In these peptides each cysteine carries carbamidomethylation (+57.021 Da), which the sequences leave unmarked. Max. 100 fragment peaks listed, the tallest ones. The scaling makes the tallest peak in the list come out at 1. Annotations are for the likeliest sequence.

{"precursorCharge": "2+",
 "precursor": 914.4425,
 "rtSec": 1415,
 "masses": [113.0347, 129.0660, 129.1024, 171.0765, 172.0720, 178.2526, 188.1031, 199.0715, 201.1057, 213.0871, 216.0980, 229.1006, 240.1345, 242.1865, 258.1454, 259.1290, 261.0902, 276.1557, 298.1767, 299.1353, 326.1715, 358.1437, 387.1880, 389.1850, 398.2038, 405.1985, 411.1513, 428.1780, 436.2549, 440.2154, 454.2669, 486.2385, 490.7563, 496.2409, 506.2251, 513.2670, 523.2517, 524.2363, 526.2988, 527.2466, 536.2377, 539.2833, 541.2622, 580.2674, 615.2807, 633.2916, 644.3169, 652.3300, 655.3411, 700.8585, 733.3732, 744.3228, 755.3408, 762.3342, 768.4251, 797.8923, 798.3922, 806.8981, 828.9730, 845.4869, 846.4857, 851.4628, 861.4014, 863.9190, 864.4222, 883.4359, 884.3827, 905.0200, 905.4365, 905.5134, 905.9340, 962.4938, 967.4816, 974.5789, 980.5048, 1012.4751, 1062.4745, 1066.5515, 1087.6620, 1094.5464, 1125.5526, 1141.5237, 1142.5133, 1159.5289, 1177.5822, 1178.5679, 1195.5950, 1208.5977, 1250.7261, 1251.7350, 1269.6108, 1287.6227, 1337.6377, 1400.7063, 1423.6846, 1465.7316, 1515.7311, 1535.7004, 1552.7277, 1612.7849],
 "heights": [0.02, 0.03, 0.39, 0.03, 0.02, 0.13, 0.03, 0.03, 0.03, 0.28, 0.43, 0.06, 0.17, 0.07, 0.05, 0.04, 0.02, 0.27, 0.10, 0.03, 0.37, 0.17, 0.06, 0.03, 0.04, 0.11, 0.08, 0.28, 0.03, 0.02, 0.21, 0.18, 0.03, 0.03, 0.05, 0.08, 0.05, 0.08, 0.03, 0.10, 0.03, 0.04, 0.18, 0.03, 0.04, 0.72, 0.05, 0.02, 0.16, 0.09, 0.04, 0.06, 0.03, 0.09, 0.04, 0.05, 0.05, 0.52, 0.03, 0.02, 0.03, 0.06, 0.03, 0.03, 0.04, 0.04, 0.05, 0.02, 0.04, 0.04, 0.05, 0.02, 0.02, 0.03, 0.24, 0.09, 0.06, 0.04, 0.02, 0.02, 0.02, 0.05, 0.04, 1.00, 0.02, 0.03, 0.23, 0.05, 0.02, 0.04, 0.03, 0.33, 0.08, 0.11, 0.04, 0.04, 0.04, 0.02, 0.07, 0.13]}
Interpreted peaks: a2 (188.1031); b2-NH3 (199.0715); internal-PM-CO (201.1057); internal-PD (213.0871); b2 (216.0980); internal-PM (229.1006); internal-IK (242.1865); y2-H2O (258.1454); y2-NH3 (259.1290); internal-ME (261.0902); y2 (276.1557); internal-PSN (299.1353); internal-PDI (326.1715); internal-EPM (358.1437); y3-H2O (387.1880); internal-MEK (389.1850); internal-PSNV (398.2038); y3 (405.1985); b4-NH3 (411.1513); b4 (428.1780); internal-NPDI (440.2154); internal-PDIK (454.2669); internal-PMEK (486.2385); a5 (513.2670); b5-H2O (523.2517); b5-NH3 (524.2363); internal-PSNVE (527.2466); y4 (536.2377); b5 (541.2622); y10²⁺ (580.2674); y5-H2O (615.2807); y5 (633.2916); y11²⁺ (644.3169); b6-NH3 (652.3300); y12²⁺ (700.8585); y6-H2O (744.3228); y6 (762.3342); y14-H2O²⁺ (797.8923); y14-NH3²⁺ (798.3922); y14²⁺ (806.8981); y7 (861.4014); y15²⁺ (863.9190); y15²⁺ M+1 (864.4222); p-H2O²⁺ (905.4365); p-NH3²⁺ (905.9340); b9 (967.4816); y9 (1062.4745); b10 (1066.5515); y10-H2O (1141.5237); y10-NH3 (1142.5133); y10 (1159.5289); b11-H2O (1177.5822); b11-NH3 (1178.5679); b11 (1195.5950); y11-H2O (1269.6108); y11 (1287.6227); y12 (1400.7063); b13 (1423.6846); y13 (1515.7311); b14-NH3 (1535.7004); b14 (1552.7277); y14 (1612.7849)
Proposed sequence: TNPDIKPSNVEPMEKE 0.99
Modifications: none
Precursor error: -0.9 ppm
Explained intensity: 76%
From protein: Guanine nucleotide-binding protein-like 3 (GNL3, Q9BVP2)
Position in protein: 94-109
Protein's organism: Homo sapiens
Order taken from the database: S8-N9, K15-E16

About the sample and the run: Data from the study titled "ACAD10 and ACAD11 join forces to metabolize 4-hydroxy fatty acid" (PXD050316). Source species: Homo sapiens. The peptides result from digestion with Glu-C. The instrument was Orbitrap Fusion Lumos, and the fragmentation method was HCD.